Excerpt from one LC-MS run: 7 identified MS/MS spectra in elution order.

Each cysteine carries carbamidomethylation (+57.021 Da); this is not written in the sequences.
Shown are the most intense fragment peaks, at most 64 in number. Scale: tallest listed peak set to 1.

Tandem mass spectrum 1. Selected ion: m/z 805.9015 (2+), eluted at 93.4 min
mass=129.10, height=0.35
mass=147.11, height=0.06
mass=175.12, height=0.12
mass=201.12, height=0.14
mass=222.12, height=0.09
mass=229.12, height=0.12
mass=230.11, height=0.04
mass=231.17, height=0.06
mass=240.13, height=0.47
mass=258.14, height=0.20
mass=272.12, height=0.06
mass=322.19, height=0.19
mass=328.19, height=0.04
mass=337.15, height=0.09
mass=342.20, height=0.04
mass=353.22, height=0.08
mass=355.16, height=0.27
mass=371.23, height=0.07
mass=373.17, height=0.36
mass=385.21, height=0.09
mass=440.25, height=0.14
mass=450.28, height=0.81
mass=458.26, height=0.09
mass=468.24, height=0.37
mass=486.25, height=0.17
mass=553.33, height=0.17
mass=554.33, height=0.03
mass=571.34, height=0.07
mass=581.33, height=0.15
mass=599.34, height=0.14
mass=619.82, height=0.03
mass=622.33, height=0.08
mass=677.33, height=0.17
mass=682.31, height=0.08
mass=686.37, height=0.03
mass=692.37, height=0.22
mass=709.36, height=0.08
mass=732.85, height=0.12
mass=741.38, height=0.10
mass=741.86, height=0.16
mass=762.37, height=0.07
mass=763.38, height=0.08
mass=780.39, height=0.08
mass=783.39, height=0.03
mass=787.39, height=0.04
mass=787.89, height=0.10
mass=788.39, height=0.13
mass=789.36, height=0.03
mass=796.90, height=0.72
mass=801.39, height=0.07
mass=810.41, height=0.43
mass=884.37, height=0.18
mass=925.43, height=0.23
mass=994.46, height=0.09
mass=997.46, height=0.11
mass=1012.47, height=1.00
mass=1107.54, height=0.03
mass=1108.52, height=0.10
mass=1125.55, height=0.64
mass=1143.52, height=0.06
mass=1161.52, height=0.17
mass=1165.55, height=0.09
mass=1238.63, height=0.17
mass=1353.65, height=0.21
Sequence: EKDIISDTSGDFRK, probability 99%
Chemical formula: C68H111N19O26
Fragment matches:
mass=129.10, height=0.35 "y1-H2O"
mass=147.11, height=0.06 "y1"
mass=175.12, height=0.12 "none"
mass=201.12, height=0.14 "IS internal"
mass=222.12, height=0.09 "none"
mass=229.12, height=0.12 "DI internal"
mass=230.11, height=0.04 "none"
mass=231.17, height=0.06 "none"
mass=240.13, height=0.47 "b2-H2O"
mass=258.14, height=0.20 "b2"
mass=272.12, height=0.06 "none"
mass=322.19, height=0.19 "none"
mass=328.19, height=0.04 "none"
mass=337.15, height=0.09 "none"
mass=342.20, height=0.04 "DII internal"
mass=353.22, height=0.08 "none"
mass=355.16, height=0.27 "b3-H2O"
mass=371.23, height=0.07 "none"
mass=373.17, height=0.36 "b3"
mass=385.21, height=0.09 "none"
mass=440.25, height=0.14 "none"
mass=450.28, height=0.81 "y3"
mass=458.26, height=0.09 "a4"
mass=468.24, height=0.37 "b4-H2O"
mass=486.25, height=0.17 "b4"
mass=553.33, height=0.17 "none"
mass=554.33, height=0.03 "none"
mass=571.34, height=0.07 "a5"
mass=581.33, height=0.15 "b5-H2O"
mass=599.34, height=0.14 "b5"
mass=619.82, height=0.03 "y11^2"
mass=622.33, height=0.08 "y5"
mass=677.33, height=0.17 "y12^2"
mass=682.31, height=0.08 "none"
mass=686.37, height=0.03 "b6"
mass=692.37, height=0.22 "none"
mass=709.36, height=0.08 "y6"
mass=732.85, height=0.12 "b13^2"
mass=741.38, height=0.10 "y13^2"
mass=741.86, height=0.16 "none"
mass=762.37, height=0.07 "none"
mass=763.38, height=0.08 "none"
mass=780.39, height=0.08 "none"
mass=783.39, height=0.03 "b7-H2O"
mass=787.39, height=0.04 "none"
mass=787.89, height=0.10 "none"
mass=788.39, height=0.13 "none"
mass=789.36, height=0.03 "none"
mass=796.90, height=0.72 "precursor-H2O^2"
mass=801.39, height=0.07 "b7"
mass=810.41, height=0.43 "y7"
mass=884.37, height=0.18 "none"
mass=925.43, height=0.23 "y8"
mass=994.46, height=0.09 "y9-H2O"
mass=997.46, height=0.11 "none"
mass=1012.47, height=1.00 "y9"
mass=1107.54, height=0.03 "y10-H2O"
mass=1108.52, height=0.10 "y10-NH3"
mass=1125.55, height=0.64 "y10"
mass=1143.52, height=0.06 "b11-H2O"
mass=1161.52, height=0.17 "b11"
mass=1165.55, height=0.09 "none"
mass=1238.63, height=0.17 "y11"
mass=1353.65, height=0.21 "y12"

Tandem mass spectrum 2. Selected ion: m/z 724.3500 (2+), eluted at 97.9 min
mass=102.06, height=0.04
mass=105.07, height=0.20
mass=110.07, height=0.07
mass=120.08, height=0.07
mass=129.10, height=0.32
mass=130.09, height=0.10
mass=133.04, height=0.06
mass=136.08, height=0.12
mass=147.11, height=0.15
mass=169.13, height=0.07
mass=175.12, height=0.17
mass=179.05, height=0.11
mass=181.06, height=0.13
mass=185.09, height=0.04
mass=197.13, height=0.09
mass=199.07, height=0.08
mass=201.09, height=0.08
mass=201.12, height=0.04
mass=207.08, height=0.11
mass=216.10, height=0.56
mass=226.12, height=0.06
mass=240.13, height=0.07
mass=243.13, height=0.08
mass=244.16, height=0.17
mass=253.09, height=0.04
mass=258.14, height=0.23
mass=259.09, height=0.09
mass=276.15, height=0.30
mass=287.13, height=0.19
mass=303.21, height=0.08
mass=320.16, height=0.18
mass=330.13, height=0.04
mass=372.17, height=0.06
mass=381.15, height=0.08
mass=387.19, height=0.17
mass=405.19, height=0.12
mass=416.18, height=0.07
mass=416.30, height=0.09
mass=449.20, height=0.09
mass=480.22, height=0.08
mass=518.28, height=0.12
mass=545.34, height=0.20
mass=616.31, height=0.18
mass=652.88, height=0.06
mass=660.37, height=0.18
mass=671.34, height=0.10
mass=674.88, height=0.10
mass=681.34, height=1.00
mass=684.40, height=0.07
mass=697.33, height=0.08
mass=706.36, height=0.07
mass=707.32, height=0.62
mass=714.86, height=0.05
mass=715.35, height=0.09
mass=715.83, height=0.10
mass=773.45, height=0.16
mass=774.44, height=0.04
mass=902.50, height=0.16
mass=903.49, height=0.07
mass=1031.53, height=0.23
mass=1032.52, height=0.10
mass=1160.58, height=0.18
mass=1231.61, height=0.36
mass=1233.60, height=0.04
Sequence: SQAEEEIDEIRK selected as M+1, probability 90%
Chemical formula: C59H99N17O25
Fragment matches:
mass=102.06, height=0.04 "imm(E)"
mass=105.07, height=0.20 "none"
mass=110.07, height=0.07 "none"
mass=120.08, height=0.07 "none"
mass=129.10, height=0.32 "y1-H2O"
mass=130.09, height=0.10 "y1-NH3"
mass=133.04, height=0.06 "none"
mass=136.08, height=0.12 "none"
mass=147.11, height=0.15 "y1"
mass=169.13, height=0.07 "none"
mass=175.12, height=0.17 "none"
mass=179.05, height=0.11 "none"
mass=181.06, height=0.13 "none"
mass=185.09, height=0.04 "none"
mass=197.13, height=0.09 "none"
mass=199.07, height=0.08 "b2-NH3"
mass=201.09, height=0.08 "none"
mass=201.12, height=0.04 "none"
mass=207.08, height=0.11 "none"
mass=216.10, height=0.56 "b2"
mass=226.12, height=0.06 "none"
mass=240.13, height=0.07 "none"
mass=243.13, height=0.08 "none"
mass=244.16, height=0.17 "none"
mass=253.09, height=0.04 "none"
mass=258.14, height=0.23 "none"
mass=259.09, height=0.09 "none"
mass=276.15, height=0.30 "none"
mass=287.13, height=0.19 "b3"
mass=303.21, height=0.08 "y2"
mass=320.16, height=0.18 "none"
mass=330.13, height=0.04 "AEE internal"
mass=372.17, height=0.06 "EEI internal"
mass=381.15, height=0.08 "none"
mass=387.19, height=0.17 "none"
mass=405.19, height=0.12 "none"
mass=416.18, height=0.07 "b4"
mass=416.30, height=0.09 "y3"
mass=449.20, height=0.09 "none"
mass=480.22, height=0.08 "none"
mass=518.28, height=0.12 "none"
mass=545.34, height=0.20 "y4"
mass=616.31, height=0.18 "y10^2"
mass=652.88, height=0.06 "none"
mass=660.37, height=0.18 "y5"
mass=671.34, height=0.10 "none"
mass=674.88, height=0.10 "none"
mass=681.34, height=1.00 "none"
mass=684.40, height=0.07 "none"
mass=697.33, height=0.08 "none"
mass=706.36, height=0.07 "none"
mass=707.32, height=0.62 "none"
mass=714.86, height=0.05 "precursor-H2O^2"
mass=715.35, height=0.09 "precursor-NH3^2"
mass=715.83, height=0.10 "none"
mass=773.45, height=0.16 "y6"
mass=774.44, height=0.04 "none"
mass=902.50, height=0.16 "y7"
mass=903.49, height=0.07 "none"
mass=1031.53, height=0.23 "y8"
mass=1032.52, height=0.10 "none"
mass=1160.58, height=0.18 "y9"
mass=1231.61, height=0.36 "y10"
mass=1233.60, height=0.04 "none"

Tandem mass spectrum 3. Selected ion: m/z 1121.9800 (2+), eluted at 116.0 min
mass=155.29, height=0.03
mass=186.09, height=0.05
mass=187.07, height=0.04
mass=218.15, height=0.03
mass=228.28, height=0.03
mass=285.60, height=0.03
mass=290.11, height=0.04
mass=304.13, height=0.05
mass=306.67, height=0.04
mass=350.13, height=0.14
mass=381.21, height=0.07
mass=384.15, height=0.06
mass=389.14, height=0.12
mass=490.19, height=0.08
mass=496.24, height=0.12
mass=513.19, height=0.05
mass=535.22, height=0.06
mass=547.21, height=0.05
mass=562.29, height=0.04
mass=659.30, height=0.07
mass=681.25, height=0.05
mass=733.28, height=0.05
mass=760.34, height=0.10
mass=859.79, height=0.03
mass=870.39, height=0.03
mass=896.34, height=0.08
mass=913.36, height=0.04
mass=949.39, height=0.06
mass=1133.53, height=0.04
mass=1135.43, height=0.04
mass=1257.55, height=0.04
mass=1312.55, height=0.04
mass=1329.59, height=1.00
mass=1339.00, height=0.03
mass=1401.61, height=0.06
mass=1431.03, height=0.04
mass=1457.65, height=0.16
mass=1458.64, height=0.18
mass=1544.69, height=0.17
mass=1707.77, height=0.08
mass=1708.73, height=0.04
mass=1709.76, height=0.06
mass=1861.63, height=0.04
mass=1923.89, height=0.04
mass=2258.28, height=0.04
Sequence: ANYGEYSGAPSEQQTYDYAK selected as M+1, probability 90%
Chemical formula: C98H136N24O37
Fragment matches:
mass=155.29, height=0.03 "none"
mass=186.09, height=0.05 "b2"
mass=187.07, height=0.04 "GE internal"
mass=218.15, height=0.03 "y2"
mass=228.28, height=0.03 "none"
mass=285.60, height=0.03 "none"
mass=290.11, height=0.04 "none"
mass=304.13, height=0.05 "none"
mass=306.67, height=0.04 "none"
mass=350.13, height=0.14 "YGE internal"
mass=381.21, height=0.07 "y3"
mass=384.15, height=0.06 "none"
mass=389.14, height=0.12 "b4-NH3"
mass=490.19, height=0.08 "none"
mass=496.24, height=0.12 "y4"
mass=513.19, height=0.05 "YGEY internal"
mass=535.22, height=0.06 "b5"
mass=547.21, height=0.05 "none"
mass=562.29, height=0.04 "none"
mass=659.30, height=0.07 "y5"
mass=681.25, height=0.05 "b6-NH3"
mass=733.28, height=0.05 "none"
mass=760.34, height=0.10 "y6"
mass=859.79, height=0.03 "none"
mass=870.39, height=0.03 "y7-H2O"
mass=896.34, height=0.08 "b9-NH3"
mass=913.36, height=0.04 "b9"
mass=949.39, height=0.06 "none"
mass=1133.53, height=0.04 "none"
mass=1135.43, height=0.04 "none"
mass=1257.55, height=0.04 "none"
mass=1312.55, height=0.04 "y11-NH3"
mass=1329.59, height=1.00 "y11"
mass=1339.00, height=0.03 "none"
mass=1401.61, height=0.06 "none"
mass=1431.03, height=0.04 "none"
mass=1457.65, height=0.16 "y13"
mass=1458.64, height=0.18 "none"
mass=1544.69, height=0.17 "y14"
mass=1707.77, height=0.08 "y15"
mass=1708.73, height=0.04 "none"
mass=1709.76, height=0.06 "none"
mass=1861.63, height=0.04 "none"
mass=1923.89, height=0.04 "none"
mass=2258.28, height=0.04 "none"

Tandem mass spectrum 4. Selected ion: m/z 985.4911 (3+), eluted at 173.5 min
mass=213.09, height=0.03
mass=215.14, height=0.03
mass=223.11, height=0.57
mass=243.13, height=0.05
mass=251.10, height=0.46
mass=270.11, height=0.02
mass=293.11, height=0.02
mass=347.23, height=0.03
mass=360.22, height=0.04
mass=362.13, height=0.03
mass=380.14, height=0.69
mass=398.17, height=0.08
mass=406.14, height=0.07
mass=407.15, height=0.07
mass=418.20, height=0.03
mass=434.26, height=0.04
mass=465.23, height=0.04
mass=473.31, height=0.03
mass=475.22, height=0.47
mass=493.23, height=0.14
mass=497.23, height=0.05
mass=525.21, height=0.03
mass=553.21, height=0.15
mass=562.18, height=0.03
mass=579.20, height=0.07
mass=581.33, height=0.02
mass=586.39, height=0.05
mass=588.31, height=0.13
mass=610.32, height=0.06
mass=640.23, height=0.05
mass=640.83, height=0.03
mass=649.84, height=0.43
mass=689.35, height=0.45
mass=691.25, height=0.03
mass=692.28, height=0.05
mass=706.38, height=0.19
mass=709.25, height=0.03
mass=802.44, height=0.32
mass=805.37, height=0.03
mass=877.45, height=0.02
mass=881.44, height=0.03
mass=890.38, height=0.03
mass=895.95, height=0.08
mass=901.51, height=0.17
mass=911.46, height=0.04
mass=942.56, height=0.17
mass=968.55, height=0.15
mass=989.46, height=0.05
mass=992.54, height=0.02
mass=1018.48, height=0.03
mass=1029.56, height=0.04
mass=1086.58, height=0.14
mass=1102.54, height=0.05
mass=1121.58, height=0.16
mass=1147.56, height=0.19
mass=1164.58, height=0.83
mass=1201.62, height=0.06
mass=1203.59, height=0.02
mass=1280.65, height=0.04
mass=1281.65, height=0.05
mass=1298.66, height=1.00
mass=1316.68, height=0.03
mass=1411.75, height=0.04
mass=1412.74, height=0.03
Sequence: MATAASSSSLEKSYELPDGQVITIGNER, probability 90%
Chemical formula: C124H204N34O47S
Fragment matches:
mass=213.09, height=0.03 "PD internal"
mass=215.14, height=0.03 "IT internal"
mass=223.11, height=0.57 "SY-CO internal"
mass=243.13, height=0.05 "LE internal"
mass=251.10, height=0.46 "SY internal"
mass=270.11, height=0.02 "PDG internal"
mass=293.11, height=0.02 "YE internal"
mass=347.23, height=0.03 "none"
mass=360.22, height=0.04 "none"
mass=362.13, height=0.03 "SYE-H2O internal"
mass=380.14, height=0.69 "SYE internal"
mass=398.17, height=0.08 "PDGQ internal"
mass=406.14, height=0.07 "none"
mass=407.15, height=0.07 "none"
mass=418.20, height=0.03 "y3"
mass=434.26, height=0.04 "none"
mass=465.23, height=0.04 "none"
mass=473.31, height=0.03 "none"
mass=475.22, height=0.47 "y4"
mass=493.23, height=0.14 "SYEL internal"
mass=497.23, height=0.05 "PDGQV internal"
mass=525.21, height=0.03 "none"
mass=553.21, height=0.15 "none"
mass=562.18, height=0.03 "none"
mass=579.20, height=0.07 "none"
mass=581.33, height=0.02 "none"
mass=586.39, height=0.05 "none"
mass=588.31, height=0.13 "y5"
mass=610.32, height=0.06 "PDGQVI internal"
mass=640.23, height=0.05 "none"
mass=640.83, height=0.03 "y12-H2O^2"
mass=649.84, height=0.43 "y12^2"
mass=689.35, height=0.45 "y6"
mass=691.25, height=0.03 "none"
mass=692.28, height=0.05 "none"
mass=706.38, height=0.19 "y13^2"
mass=709.25, height=0.03 "none"
mass=802.44, height=0.32 "y7"
mass=805.37, height=0.03 "none"
mass=877.45, height=0.02 "none"
mass=881.44, height=0.03 "none"
mass=890.38, height=0.03 "none"
mass=895.95, height=0.08 "y16^2"
mass=901.51, height=0.17 "y8"
mass=911.46, height=0.04 "none"
mass=942.56, height=0.17 "none"
mass=968.55, height=0.15 "none"
mass=989.46, height=0.05 "none"
mass=992.54, height=0.02 "none"
mass=1018.48, height=0.03 "none"
mass=1029.56, height=0.04 "y9"
mass=1086.58, height=0.14 "y10"
mass=1102.54, height=0.05 "none"
mass=1121.58, height=0.16 "none"
mass=1147.56, height=0.19 "none"
mass=1164.58, height=0.83 "none"
mass=1201.62, height=0.06 "y11"
mass=1203.59, height=0.02 "none"
mass=1280.65, height=0.04 "y12-H2O"
mass=1281.65, height=0.05 "y12-H2O 13C"
mass=1298.66, height=1.00 "y12"
mass=1316.68, height=0.03 "none"
mass=1411.75, height=0.04 "y13"
mass=1412.74, height=0.03 "none"

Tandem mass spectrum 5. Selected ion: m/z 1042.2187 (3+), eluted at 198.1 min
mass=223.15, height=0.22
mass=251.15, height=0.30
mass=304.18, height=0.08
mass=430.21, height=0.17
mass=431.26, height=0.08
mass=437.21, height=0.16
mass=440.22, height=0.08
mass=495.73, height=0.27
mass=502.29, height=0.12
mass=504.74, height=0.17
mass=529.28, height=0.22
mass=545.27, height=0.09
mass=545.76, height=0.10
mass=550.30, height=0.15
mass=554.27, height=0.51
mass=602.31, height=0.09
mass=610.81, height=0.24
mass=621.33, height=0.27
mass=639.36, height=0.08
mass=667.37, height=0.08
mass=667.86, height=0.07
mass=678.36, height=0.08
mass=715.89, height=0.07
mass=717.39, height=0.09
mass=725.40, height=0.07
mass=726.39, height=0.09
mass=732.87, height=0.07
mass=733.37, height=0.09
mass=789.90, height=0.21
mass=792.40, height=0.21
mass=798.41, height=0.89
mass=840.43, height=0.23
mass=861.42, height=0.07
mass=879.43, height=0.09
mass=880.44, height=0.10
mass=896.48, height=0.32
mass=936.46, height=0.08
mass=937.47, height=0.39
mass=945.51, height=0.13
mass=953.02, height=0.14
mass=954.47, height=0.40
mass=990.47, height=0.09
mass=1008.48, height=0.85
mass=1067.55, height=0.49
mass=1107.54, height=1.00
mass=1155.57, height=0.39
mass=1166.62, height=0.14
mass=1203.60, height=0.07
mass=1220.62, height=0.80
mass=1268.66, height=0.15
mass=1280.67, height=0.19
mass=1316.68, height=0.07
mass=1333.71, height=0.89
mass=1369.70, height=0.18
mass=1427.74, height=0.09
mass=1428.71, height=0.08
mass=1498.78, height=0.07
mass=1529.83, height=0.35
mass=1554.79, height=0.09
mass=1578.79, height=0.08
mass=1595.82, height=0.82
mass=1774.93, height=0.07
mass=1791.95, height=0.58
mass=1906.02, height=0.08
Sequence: HIADLAGNSEVILPVPAFNVINGGSHAGNKL, probability 99%
Chemical formula: C139H222N40O42
Fragment matches:
mass=223.15, height=0.22 "a2"
mass=251.15, height=0.30 "b2"
mass=304.18, height=0.08 "b3-H2O"
mass=430.21, height=0.17 "PAFN internal"
mass=431.26, height=0.08 "y4"
mass=437.21, height=0.16 "b4"
mass=440.22, height=0.08 "b9^2"
mass=495.73, height=0.27 "b10-H2O^2"
mass=502.29, height=0.12 "y5"
mass=504.74, height=0.17 "b10^2"
mass=529.28, height=0.22 "PAFNV internal"
mass=545.27, height=0.09 "b11-H2O^2"
mass=545.76, height=0.10 "b11-NH3^2"
mass=550.30, height=0.15 "b5"
mass=554.27, height=0.51 "b11^2"
mass=602.31, height=0.09 "b12-NH3^2"
mass=610.81, height=0.24 "b12^2"
mass=621.33, height=0.27 "b6"
mass=639.36, height=0.08 "y6"
mass=667.37, height=0.08 "none"
mass=667.86, height=0.07 "none"
mass=678.36, height=0.08 "b7"
mass=715.89, height=0.07 "b14^2"
mass=717.39, height=0.09 "none"
mass=725.40, height=0.07 "none"
mass=726.39, height=0.09 "y7"
mass=732.87, height=0.07 "none"
mass=733.37, height=0.09 "none"
mass=789.90, height=0.21 "y16-NH3^2"
mass=792.40, height=0.21 "b8"
mass=798.41, height=0.89 "y16^2"
mass=840.43, height=0.23 "y9"
mass=861.42, height=0.07 "b9-H2O"
mass=879.43, height=0.09 "b9"
mass=880.44, height=0.10 "none"
mass=896.48, height=0.32 "y18^2"
mass=936.46, height=0.08 "y10-H2O"
mass=937.47, height=0.39 "none"
mass=945.51, height=0.13 "none"
mass=953.02, height=0.14 "y19^2"
mass=954.47, height=0.40 "y10"
mass=990.47, height=0.09 "b10-H2O"
mass=1008.48, height=0.85 "none"
mass=1067.55, height=0.49 "y11"
mass=1107.54, height=1.00 "b11"
mass=1155.57, height=0.39 "none"
mass=1166.62, height=0.14 "y12"
mass=1203.60, height=0.07 "b12-NH3"
mass=1220.62, height=0.80 "b12"
mass=1268.66, height=0.15 "none"
mass=1280.67, height=0.19 "y13"
mass=1316.68, height=0.07 "b13-NH3"
mass=1333.71, height=0.89 "b13"
mass=1369.70, height=0.18 "none"
mass=1427.74, height=0.09 "y14"
mass=1428.71, height=0.08 "none"
mass=1498.78, height=0.07 "y15"
mass=1529.83, height=0.35 "b15"
mass=1554.79, height=0.09 "none"
mass=1578.79, height=0.08 "y16-NH3"
mass=1595.82, height=0.82 "y16"
mass=1774.93, height=0.07 "y18-NH3"
mass=1791.95, height=0.58 "y18"
mass=1906.02, height=0.08 "none"
Probably mixed in: AWSADGQTLFAGYTDNLVR (2+), giving y6 717.39, y7 880.44, y8 937.47, y10 1155.57, y11 1268.66, y12 1369.70, y14 1554.79

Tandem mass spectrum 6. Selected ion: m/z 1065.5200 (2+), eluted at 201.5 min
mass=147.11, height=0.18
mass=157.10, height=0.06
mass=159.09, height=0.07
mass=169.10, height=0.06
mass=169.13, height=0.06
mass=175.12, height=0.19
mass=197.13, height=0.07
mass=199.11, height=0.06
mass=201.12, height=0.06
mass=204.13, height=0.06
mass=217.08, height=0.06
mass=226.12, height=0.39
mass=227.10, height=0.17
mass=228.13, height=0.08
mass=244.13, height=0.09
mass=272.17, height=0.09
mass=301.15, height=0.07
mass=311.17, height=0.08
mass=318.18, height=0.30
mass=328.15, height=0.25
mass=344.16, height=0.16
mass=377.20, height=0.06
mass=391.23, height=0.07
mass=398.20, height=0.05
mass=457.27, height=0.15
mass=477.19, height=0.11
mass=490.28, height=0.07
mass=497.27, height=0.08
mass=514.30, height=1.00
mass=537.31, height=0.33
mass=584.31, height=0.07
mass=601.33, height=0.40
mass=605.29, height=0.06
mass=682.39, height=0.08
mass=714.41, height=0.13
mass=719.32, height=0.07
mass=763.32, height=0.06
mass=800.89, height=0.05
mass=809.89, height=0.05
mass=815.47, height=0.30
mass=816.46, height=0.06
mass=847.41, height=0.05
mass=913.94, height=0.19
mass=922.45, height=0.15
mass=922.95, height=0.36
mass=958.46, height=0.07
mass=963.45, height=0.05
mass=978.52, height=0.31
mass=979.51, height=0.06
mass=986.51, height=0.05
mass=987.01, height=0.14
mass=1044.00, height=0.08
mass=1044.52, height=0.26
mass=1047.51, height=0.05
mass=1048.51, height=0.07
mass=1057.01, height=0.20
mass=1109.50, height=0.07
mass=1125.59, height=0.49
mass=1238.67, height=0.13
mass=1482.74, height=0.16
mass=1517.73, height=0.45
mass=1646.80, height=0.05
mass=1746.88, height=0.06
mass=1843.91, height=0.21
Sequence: (carb)-DKPTYDEIFYTLSPVNGK, probability 99%
Chemical formula: C97H144N22O32
Fragment matches:
mass=147.11, height=0.18 "y1"
mass=157.10, height=0.06 "none"
mass=159.09, height=0.07 "none"
mass=169.10, height=0.06 "none"
mass=169.13, height=0.06 "PV-CO internal"
mass=175.12, height=0.19 "none"
mass=197.13, height=0.07 "PV internal"
mass=199.11, height=0.06 "PT internal"
mass=201.12, height=0.06 "LS internal"
mass=204.13, height=0.06 "y2"
mass=217.08, height=0.06 "none"
mass=226.12, height=0.39 "none"
mass=227.10, height=0.17 "none"
mass=228.13, height=0.08 "none"
mass=244.13, height=0.09 "none"
mass=272.17, height=0.09 "none"
mass=301.15, height=0.07 "y3-NH3"
mass=311.17, height=0.08 "PVN internal"
mass=318.18, height=0.30 "y3"
mass=328.15, height=0.25 "none"
mass=344.16, height=0.16 "none"
mass=377.20, height=0.06 "none"
mass=391.23, height=0.07 "none"
mass=398.20, height=0.05 "SPVN internal"
mass=457.27, height=0.15 "none"
mass=477.19, height=0.11 "none"
mass=490.28, height=0.07 "none"
mass=497.27, height=0.08 "y5-NH3"
mass=514.30, height=1.00 "y5"
mass=537.31, height=0.33 "none"
mass=584.31, height=0.07 "y6-NH3"
mass=601.33, height=0.40 "y6"
mass=605.29, height=0.06 "none"
mass=682.39, height=0.08 "none"
mass=714.41, height=0.13 "y7"
mass=719.32, height=0.07 "PTYDEI internal"
mass=763.32, height=0.06 "b6"
mass=800.89, height=0.05 "none"
mass=809.89, height=0.05 "none"
mass=815.47, height=0.30 "y8"
mass=816.46, height=0.06 "none"
mass=847.41, height=0.05 "none"
mass=913.94, height=0.19 "y16-NH3^2"
mass=922.45, height=0.15 "y16^2"
mass=922.95, height=0.36 "none"
mass=958.46, height=0.07 "none"
mass=963.45, height=0.05 "none"
mass=978.52, height=0.31 "y9"
mass=979.51, height=0.06 "none"
mass=986.51, height=0.05 "y17^2"
mass=987.01, height=0.14 "none"
mass=1044.00, height=0.08 "none"
mass=1044.52, height=0.26 "none"
mass=1047.51, height=0.05 "none"
mass=1048.51, height=0.07 "none"
mass=1057.01, height=0.20 "precursor-NH3^2"
mass=1109.50, height=0.07 "none"
mass=1125.59, height=0.49 "y10"
mass=1238.67, height=0.13 "y11"
mass=1482.74, height=0.16 "y13"
mass=1517.73, height=0.45 "none"
mass=1646.80, height=0.05 "none"
mass=1746.88, height=0.06 "y15"
mass=1843.91, height=0.21 "y16"

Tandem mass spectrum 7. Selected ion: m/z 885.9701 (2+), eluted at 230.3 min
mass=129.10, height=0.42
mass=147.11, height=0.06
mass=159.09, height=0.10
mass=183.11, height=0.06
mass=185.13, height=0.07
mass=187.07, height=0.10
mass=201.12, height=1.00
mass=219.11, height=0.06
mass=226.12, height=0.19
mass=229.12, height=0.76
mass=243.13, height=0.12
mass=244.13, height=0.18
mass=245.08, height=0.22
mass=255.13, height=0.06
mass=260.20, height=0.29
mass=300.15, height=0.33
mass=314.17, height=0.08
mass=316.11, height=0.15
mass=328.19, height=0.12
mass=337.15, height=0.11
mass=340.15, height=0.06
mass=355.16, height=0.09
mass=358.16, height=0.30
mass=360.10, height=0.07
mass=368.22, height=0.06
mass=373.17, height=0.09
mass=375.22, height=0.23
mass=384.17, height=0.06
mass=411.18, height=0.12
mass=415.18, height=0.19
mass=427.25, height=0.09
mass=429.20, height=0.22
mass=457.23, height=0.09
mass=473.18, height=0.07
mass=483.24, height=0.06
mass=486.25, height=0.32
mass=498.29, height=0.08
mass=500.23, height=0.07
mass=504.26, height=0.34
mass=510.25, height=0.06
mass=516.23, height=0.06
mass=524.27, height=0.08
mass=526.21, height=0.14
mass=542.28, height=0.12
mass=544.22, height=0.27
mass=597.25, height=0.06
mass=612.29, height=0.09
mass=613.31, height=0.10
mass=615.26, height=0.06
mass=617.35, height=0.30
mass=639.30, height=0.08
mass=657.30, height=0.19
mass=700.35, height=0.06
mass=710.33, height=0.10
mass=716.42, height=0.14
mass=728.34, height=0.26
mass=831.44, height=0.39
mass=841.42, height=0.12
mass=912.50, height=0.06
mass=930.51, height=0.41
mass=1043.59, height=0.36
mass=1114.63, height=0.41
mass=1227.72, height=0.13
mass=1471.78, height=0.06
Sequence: DLADELALVDVIEDKL, probability 99%
Chemical formula: C78H131N17O29
Fragment matches:
mass=129.10, height=0.42 "none"
mass=147.11, height=0.06 "none"
mass=159.09, height=0.10 "none"
mass=183.11, height=0.06 "none"
mass=185.13, height=0.07 "LA internal"
mass=187.07, height=0.10 "AD internal"
mass=201.12, height=1.00 "a2"
mass=219.11, height=0.06 "none"
mass=226.12, height=0.19 "none"
mass=229.12, height=0.76 "b2"
mass=243.13, height=0.12 "EL internal"
mass=244.13, height=0.18 "DK internal"
mass=245.08, height=0.22 "DE internal"
mass=255.13, height=0.06 "none"
mass=260.20, height=0.29 "y2"
mass=300.15, height=0.33 "b3"
mass=314.17, height=0.08 "ELA internal"
mass=316.11, height=0.15 "ADE internal"
mass=328.19, height=0.12 "LVD internal"
mass=337.15, height=0.11 "none"
mass=340.15, height=0.06 "DEL-H2O internal"
mass=355.16, height=0.09 "EDK-H2O internal"
mass=358.16, height=0.30 "DEL internal"
mass=360.10, height=0.07 "none"
mass=368.22, height=0.06 "none"
mass=373.17, height=0.09 "EDK internal"
mass=375.22, height=0.23 "y3"
mass=384.17, height=0.06 "none"
mass=411.18, height=0.12 "none"
mass=415.18, height=0.19 "b4"
mass=427.25, height=0.09 "ELAL internal"
mass=429.20, height=0.22 "LADE internal"
mass=457.23, height=0.09 "none"
mass=473.18, height=0.07 "none"
mass=483.24, height=0.06 "none"
mass=486.25, height=0.32 "y4-H2O"
mass=498.29, height=0.08 "none"
mass=500.23, height=0.07 "none"
mass=504.26, height=0.34 "y4"
mass=510.25, height=0.06 "none"
mass=516.23, height=0.06 "a5"
mass=524.27, height=0.08 "none"
mass=526.21, height=0.14 "b5-H2O"
mass=542.28, height=0.12 "none"
mass=544.22, height=0.27 "b5"
mass=597.25, height=0.06 "none"
mass=612.29, height=0.09 "none"
mass=613.31, height=0.10 "none"
mass=615.26, height=0.06 "none"
mass=617.35, height=0.30 "y5"
mass=639.30, height=0.08 "b6-H2O"
mass=657.30, height=0.19 "b6"
mass=700.35, height=0.06 "a7"
mass=710.33, height=0.10 "b7-H2O"
mass=716.42, height=0.14 "y6"
mass=728.34, height=0.26 "b7"
mass=831.44, height=0.39 "y7"
mass=841.42, height=0.12 "b8"
mass=912.50, height=0.06 "y8-H2O"
mass=930.51, height=0.41 "y8"
mass=1043.59, height=0.36 "y9"
mass=1114.63, height=0.41 "y10"
mass=1227.72, height=0.13 "y11"
mass=1471.78, height=0.06 "y13"

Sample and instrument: Source organism: Homo sapiens. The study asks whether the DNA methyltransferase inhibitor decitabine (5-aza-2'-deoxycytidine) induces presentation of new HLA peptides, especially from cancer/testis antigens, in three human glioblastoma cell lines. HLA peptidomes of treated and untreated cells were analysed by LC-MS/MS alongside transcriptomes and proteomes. Experimental condition: material: glioblastoma cell line cells. Which fragmentation method? HCD.